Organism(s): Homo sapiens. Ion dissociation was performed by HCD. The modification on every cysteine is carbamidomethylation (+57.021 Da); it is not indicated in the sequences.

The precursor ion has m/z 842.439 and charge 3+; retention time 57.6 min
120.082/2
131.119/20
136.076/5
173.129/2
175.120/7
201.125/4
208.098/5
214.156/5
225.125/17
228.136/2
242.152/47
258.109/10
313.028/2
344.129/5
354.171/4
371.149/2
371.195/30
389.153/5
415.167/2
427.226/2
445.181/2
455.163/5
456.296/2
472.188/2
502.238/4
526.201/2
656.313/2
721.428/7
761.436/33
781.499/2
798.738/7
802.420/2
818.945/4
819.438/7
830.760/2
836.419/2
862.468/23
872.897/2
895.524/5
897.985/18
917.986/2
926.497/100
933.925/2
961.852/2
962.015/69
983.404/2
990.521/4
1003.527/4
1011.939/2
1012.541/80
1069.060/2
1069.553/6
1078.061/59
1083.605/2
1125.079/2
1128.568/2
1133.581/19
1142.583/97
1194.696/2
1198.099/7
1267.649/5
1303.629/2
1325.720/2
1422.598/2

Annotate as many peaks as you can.
y_1 +R = 175.120; y_4 +PAL = 456.296; y_13 2+ = 761.436; y_14 2+ +D = 818.945; y_15 2+ +S = 862.468; y_16 2+ +A = 897.985; y_17 2+ +G = 926.497; y_18 2+ +A = 962.015; y_19 2+ +T = 1012.541; y_20 2+ +M = 1078.061; y_21 2+ +E = 1142.583; b_2 +LQ = 242.152; b_3 +E = 371.195; b_4 +M = 502.238; y_8-NH3 = 895.524; y_11-NH3 = 1194.696; y_17-NH3 2+ = 917.986; y_19-H2O 2+ = 1003.527; y_20-H2O 2+ = 1069.060; y_20-NH3 2+ = 1069.553; y_21-H2O 2+ = 1133.581; y_22-NH3 2+ = 1198.099; b_2-NH3 = 225.125; b_3-NH3 = 354.171; b_6-H2O = 656.313; a_2 = 214.156; int. SL-CO = 173.129; int. SL = 201.125; int. QE = 258.109; int. QEM = 389.153; imm. F = 120.082; imm. Y = 136.076

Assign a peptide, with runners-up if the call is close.
LQEMTAGASDYFSLVSVNRPALR, 0.99

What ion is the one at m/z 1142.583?
The ion at m/z 1142.583 is y_21 2+, corresponding to the last 21 residues (EMTAGASDYFSLVSVNRPALR), charge 2+.

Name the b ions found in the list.
b2, b3 and b4.

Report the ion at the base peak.
The signal at m/z 926.497 is annotated y_17 2+: the last 17 residues (GASDYFSLVSVNRPALR), charge 2+.

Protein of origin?
Cadherin-related family member 5 (CDHR5, Q9HBB8), residues 164 to 186.